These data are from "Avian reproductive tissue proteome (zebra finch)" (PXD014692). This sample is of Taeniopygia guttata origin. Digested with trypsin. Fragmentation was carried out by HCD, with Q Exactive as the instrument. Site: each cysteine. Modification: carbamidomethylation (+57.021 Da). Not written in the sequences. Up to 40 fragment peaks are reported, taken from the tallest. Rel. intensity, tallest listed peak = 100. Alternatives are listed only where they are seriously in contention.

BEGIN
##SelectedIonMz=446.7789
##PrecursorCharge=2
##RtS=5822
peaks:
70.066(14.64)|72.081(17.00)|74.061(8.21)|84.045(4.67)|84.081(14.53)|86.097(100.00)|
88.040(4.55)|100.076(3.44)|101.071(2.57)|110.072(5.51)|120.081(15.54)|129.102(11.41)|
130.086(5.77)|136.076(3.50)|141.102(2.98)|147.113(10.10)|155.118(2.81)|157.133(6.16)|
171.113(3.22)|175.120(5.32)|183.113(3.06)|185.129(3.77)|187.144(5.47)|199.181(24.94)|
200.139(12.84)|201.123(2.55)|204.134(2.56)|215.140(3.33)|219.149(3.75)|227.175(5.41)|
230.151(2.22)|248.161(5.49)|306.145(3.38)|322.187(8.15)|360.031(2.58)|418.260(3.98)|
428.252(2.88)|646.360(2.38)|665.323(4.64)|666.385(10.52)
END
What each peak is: imm T = 74.061; imm K-NH3 = 84.081; imm L/I = 86.097; imm F = 120.081; y1-H2O = 129.102; y1-NH3 = 130.086; y1 = 147.113; internal GL = 171.113; internal IT-CO = 187.144; a2 = 199.181; y4-NH3 2+ = 201.123; internal IT = 215.140; b2 = 227.175; y2-H2O = 230.151; y2 = 248.161; internal TFG = 306.145; y4 = 418.260; y6 = 666.385
Ranking: {"LITFGLTK": "98%"}
Modified residues: none
Chemical formula: C43H73N9O11
Mass error: +0.3 ppm
Backbone bonds with an ion: 4 of 7
Source protein: Protein transport protein Sec31A (SEC31B, H0ZBD3)
Residues: 403-410
Observed mass: 891.543 Da